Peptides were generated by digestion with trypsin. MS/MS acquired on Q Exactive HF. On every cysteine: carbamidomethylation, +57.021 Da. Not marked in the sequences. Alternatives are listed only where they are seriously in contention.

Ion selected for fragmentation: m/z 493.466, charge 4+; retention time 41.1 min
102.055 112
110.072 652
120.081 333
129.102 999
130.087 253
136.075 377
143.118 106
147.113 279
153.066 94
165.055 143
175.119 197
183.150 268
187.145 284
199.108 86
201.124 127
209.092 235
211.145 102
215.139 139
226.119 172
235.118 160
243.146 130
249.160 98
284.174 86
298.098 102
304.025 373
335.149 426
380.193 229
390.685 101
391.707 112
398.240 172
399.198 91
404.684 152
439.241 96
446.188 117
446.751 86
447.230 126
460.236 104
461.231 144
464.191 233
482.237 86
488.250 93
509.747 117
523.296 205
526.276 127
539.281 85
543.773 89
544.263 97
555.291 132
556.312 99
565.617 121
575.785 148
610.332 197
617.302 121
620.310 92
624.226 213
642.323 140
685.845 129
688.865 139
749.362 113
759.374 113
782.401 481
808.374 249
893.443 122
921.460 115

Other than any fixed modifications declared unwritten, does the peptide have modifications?
None.

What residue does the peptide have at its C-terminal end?
Arginine (R).

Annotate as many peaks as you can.
imm(E) 102.055, imm(H) 110.072, imm(Y) 136.075, y(1) 175.119, a(2) 249.160, y(2) 335.149, b(6)(2+) 404.684, y(3)-H2O 446.188, b(7)(2+) 461.231, y(3) 464.191, b(8)(2+) 509.747, b(9)-H2O(2+) 544.263, b(10)(2+) 617.302, y(4) 624.226

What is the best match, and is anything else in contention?
1. IYHCPHLPSQNCECR	99%

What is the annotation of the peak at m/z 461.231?
The annotation at m/z 461.231 is b(7)(2+), which stands for the first 7 residues (IYHCPHL), charge 2+.

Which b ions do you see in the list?
b6, b7, b8 and b10.

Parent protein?
D,D-heptose 1,7-bisphosphate phosphatase (HCBAA847_0517, A0AAI8MLE0), residues 87 to 101.

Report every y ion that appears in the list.
y1, y2, y3 and y4.